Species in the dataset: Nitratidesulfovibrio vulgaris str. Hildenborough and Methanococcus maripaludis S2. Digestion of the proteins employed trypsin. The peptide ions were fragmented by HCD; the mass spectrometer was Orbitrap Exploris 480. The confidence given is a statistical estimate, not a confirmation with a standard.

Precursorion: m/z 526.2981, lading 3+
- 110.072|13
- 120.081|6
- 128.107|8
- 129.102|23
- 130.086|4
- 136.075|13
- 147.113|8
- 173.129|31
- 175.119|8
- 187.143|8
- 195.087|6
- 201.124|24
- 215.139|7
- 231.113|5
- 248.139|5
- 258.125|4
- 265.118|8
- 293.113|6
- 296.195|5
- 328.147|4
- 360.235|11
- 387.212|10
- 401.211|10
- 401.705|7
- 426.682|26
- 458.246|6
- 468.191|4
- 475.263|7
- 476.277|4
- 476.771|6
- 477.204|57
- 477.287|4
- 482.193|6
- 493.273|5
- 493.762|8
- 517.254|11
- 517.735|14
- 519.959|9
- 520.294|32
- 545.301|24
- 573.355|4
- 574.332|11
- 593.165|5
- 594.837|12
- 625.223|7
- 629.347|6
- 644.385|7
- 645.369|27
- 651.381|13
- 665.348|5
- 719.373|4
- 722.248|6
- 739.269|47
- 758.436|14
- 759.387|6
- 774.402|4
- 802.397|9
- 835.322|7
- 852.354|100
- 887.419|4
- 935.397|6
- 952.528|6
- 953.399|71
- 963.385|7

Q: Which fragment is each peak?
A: precursor-H2O^3 at 520.294 | y6 at 645.369 | y10^2 at 545.301 | imm(H) at 110.072 | y12^2 at 651.381 | y11^2 at 594.837 | y3 at 360.235 | y5 at 574.332 | b7-H2O^2 at 401.211 | b7-NH3 at 802.397 | y1 at 175.119 | b9-NH3^2 at 493.762 | b7-NH3^2 at 401.705 | y4 at 475.263 | b8-NH3^2 at 458.246 | imm(F) at 120.081 | y9 at 952.528 | y9^2 at 476.771 | b9-H2O^2 at 493.273 | b6-NH3 at 665.348 | a2 at 248.139 | b2-H2O at 258.125

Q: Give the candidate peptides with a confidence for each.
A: QFIVHGHIAVN(deam)GKR - 98%

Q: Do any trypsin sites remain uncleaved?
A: Yes, 1: after K13.

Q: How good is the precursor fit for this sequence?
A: Since the calculated m/z is 526.2951, the error works out to +5.7 ppm.

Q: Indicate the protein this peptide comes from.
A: Small ribosomal subunit protein uS4 (rps4, Q6LXN0, Methanococcus maripaludis), residues 124 to 137.

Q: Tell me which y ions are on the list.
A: y1, y3, y4, y5, y6, y9, y10, y11 and y12.